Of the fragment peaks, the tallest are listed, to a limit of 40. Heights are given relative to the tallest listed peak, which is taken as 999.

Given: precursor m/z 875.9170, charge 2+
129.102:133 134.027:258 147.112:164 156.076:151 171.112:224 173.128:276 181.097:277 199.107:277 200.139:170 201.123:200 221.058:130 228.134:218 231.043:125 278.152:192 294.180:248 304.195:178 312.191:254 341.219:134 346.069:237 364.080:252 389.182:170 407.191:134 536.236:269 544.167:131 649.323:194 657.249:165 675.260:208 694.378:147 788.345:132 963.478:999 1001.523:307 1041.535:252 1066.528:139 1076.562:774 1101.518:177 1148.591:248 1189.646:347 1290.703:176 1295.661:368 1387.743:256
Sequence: C[+58.0055]SDPTLLSNLLEEMK
Match probability: 99%
PTMs: carboxymethylation on C1
Mass error: +1.7 ppm
Share of listed intensity explained: 81%
Bond coverage: 10 of 14
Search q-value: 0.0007
Protein: AP-3 complex subunit delta-1 (AP3D1, U3FNV2)
Observed mass: 1749.819 Da
Fragment matches: [(129.102, "y1-H2O"), (134.027, "a1"), (147.112, "y1"), (171.112, "internal PT-CO"), (173.128, "internal LS-CO"), (181.097, "internal PT-H2O"), (199.107, "internal PT"), (200.139, "internal NL-CO"), (201.123, "internal LS"), (221.058, "a2"), (228.134, "internal NL"), (231.043, "b2-H2O"), (278.152, "y2"), (294.180, "internal PTL-H2O"), (312.191, "internal PTL"), (341.219, "internal NLL"), (346.069, "b3-H2O"), (364.080, "b3"), (389.182, "y3-H2O"), (407.191, "y3"), (536.236, "y4"), (544.167, "b5-H2O"), (649.323, "y5"), (657.249, "b6-H2O"), (675.260, "b6"), (694.378, "y12^2+"), (788.345, "b7"), (963.478, "y8"), (1076.562, "y9"), (1189.646, "y10"), (1290.703, "y11"), (1387.743, "y12")]

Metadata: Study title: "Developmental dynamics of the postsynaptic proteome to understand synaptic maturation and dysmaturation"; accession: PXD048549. Species in the dataset: Callithrix jacchus and Mus musculus. The sample: health: normal; time: adult; extract: postsynaptic density fraction. Cleavage enzyme: trypsin. These are HCD spectra acquired on Q Exactive HF-X.